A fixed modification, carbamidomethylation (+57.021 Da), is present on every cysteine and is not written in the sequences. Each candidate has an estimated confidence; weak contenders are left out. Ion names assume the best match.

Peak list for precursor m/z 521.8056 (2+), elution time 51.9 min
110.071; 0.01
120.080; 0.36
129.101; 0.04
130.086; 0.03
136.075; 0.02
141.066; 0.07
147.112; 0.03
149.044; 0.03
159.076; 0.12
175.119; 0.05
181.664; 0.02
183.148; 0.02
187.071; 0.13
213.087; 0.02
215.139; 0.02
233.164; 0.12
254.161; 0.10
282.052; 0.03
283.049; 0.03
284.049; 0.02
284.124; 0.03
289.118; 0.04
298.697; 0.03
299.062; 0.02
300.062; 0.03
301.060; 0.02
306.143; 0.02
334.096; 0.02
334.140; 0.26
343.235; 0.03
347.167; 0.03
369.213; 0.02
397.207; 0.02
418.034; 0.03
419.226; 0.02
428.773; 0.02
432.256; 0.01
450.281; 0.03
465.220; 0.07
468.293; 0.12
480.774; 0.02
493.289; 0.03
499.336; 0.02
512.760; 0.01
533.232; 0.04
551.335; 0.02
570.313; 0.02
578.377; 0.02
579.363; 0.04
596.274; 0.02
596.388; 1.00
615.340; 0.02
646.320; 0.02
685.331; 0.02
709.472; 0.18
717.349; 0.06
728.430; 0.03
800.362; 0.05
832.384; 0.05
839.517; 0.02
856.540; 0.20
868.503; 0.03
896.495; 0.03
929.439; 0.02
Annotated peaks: {"imm(F)": 120.080, "y1-H2O": 129.101, "y1-NH3": 130.086, "y1": 147.112, "a2": 159.076, "b2": 187.071, "int. PR": 254.161, "y5 2+": 298.697, "a3": 306.143, "b3": 334.140, "y3": 343.235, "y7 2+": 428.773, "int. PRPV": 450.281, "y8 2+": 493.289, "y4": 499.336, "y5-NH3": 579.363, "y5": 596.388, "y6": 709.472, "y7-NH3": 839.517, "y7": 856.540, "a8": 868.503, "b8": 896.495}
Peptide call: GEFIPRPVK
Assignment confidence: confident
Monoisotopic mass: 1041.5971 Da | Bond coverage: 7 of 8 | From protein: DNA-directed RNA polymerase subunit beta' (rpoC, P9WGY7) | Position in protein: 829-837 | Organism: Mycobacterium tuberculosis | Order taken from the database: P7-V8
Likely co-fragmented peptide: LPDALADGDR (2+, m/z 521.76): y1 175.119, y3 347.167, b4 397.207, y5 533.232, y6 646.320, y7 717.349, y8 832.384

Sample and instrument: The sample material stems from Mycobacterium tuberculosis H37Rv. The digestion used trypsin. Instrument of acquisition: Orbitrap Eclipse.